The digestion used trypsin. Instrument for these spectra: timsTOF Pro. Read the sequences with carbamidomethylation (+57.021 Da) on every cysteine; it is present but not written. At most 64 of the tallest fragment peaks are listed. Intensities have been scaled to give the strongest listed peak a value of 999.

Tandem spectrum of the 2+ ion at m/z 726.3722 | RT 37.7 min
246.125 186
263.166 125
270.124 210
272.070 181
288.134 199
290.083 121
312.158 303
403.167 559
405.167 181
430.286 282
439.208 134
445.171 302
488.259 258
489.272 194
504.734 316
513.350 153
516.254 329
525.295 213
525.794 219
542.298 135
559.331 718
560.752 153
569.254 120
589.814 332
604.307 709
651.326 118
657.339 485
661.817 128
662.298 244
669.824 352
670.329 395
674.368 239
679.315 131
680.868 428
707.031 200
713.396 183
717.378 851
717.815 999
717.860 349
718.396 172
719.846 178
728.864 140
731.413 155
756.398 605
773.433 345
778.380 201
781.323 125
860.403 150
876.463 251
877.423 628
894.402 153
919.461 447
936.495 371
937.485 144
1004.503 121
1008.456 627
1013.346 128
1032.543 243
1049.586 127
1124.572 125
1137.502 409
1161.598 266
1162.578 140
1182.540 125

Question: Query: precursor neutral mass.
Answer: 1450.730 Da, where the mass equals 2 times (m/z − 1.00728).

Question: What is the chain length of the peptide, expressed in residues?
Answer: 11 residues in total.

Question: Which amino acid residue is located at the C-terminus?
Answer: Arginine, R.

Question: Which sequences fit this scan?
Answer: LCELYVDEVRR
Estimated confidence: very high

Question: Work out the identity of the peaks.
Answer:
246.125,a2
403.167,b3
430.286,y3
488.259,a4
516.254,b4
525.295,y8^2
525.794,y8^2 13C
542.298,y4-NH3
559.331,y4
589.814,y9^2
657.339,y5-NH3
669.824,y10^2
670.329,y10^2 13C
674.368,y5
679.315,b5
717.378,parent-H2O^2
717.860,parent-NH3^2
756.398,y6-NH3
773.433,y6
778.380,b6
919.461,y7-NH3
936.495,y7
1032.543,y8-NH3
1049.586,y8
1161.598,y9-NH3

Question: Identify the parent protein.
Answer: Uncharacterized protein (OKA104_LOCUS2961, A0A818IPX8, Adineta steineri), residues 216 to 226; number of other genes with the same peptide: 4.

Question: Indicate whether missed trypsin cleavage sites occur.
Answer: The enzyme failed to cut after R10, giving a count of 1.